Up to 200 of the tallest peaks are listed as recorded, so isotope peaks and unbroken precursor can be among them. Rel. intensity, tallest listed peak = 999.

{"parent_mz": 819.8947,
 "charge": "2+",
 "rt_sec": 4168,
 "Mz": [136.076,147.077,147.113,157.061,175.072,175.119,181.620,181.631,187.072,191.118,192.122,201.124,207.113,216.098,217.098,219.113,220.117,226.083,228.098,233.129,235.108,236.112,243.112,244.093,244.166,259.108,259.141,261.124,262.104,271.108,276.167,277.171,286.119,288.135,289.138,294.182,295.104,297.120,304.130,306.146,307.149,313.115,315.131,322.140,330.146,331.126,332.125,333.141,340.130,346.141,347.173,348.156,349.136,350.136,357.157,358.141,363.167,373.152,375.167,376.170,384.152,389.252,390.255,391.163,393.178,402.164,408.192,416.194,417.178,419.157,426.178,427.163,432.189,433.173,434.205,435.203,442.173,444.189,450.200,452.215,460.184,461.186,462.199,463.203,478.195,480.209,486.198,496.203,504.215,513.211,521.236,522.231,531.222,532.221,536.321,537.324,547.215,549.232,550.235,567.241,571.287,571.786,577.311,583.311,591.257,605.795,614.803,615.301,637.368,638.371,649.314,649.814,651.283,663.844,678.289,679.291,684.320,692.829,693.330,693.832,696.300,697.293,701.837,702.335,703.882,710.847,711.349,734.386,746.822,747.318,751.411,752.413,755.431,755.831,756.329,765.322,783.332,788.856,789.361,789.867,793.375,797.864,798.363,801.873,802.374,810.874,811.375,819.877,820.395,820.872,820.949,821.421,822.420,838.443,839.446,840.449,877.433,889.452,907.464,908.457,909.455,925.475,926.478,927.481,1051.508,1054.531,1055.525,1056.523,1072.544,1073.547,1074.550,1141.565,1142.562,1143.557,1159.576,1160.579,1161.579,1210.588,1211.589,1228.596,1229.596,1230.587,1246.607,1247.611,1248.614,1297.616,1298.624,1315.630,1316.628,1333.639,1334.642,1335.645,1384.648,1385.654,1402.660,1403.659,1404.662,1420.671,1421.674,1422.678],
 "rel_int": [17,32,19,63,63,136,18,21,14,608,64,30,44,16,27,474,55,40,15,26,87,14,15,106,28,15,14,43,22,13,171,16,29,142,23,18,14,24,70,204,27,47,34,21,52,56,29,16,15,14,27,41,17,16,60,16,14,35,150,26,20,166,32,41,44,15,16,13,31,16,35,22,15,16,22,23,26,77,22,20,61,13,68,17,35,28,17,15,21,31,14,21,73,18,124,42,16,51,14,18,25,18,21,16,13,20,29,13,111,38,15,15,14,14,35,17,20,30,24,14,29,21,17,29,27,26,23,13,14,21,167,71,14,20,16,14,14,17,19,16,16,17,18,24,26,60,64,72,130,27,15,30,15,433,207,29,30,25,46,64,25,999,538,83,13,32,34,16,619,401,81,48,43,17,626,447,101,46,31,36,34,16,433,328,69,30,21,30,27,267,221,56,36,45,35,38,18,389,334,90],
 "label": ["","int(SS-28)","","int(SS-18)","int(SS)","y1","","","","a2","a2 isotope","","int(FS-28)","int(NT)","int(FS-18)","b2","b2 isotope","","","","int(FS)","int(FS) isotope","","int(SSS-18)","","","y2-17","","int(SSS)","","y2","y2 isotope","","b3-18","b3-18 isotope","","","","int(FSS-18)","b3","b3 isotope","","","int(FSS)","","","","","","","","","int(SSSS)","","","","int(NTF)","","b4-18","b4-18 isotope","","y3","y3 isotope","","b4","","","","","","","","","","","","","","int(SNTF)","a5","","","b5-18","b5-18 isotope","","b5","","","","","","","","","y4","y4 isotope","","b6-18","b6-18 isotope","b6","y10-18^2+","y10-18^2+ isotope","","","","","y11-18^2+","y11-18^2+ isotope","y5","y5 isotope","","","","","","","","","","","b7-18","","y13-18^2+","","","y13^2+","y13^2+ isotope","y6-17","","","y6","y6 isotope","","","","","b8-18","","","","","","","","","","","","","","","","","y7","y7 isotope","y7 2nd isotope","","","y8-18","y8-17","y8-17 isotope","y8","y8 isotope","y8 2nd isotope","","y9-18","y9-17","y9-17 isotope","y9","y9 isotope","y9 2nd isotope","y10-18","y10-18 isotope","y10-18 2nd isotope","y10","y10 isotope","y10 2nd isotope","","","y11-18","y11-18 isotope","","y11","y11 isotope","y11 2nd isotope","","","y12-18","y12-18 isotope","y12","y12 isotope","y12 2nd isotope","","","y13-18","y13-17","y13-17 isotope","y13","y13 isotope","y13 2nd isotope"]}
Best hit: AFSSSSFSSNTFLTR - 99%
Modified residues: none
Molecular formula: C72H107N19O25
Calculated mass: 1637.7686 Da
Precursor error: +3.8 ppm
Cleavages seen: 13 of 14
Measured neutral mass: 1637.775 Da
Residues whose order the peaks leave open: A1-F2

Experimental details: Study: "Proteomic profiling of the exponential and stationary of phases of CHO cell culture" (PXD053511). Sample: Cricetulus griseus. The peptides result from digestion with trypsin. Instrument: Orbitrap Eclipse; fragmentation: HCD.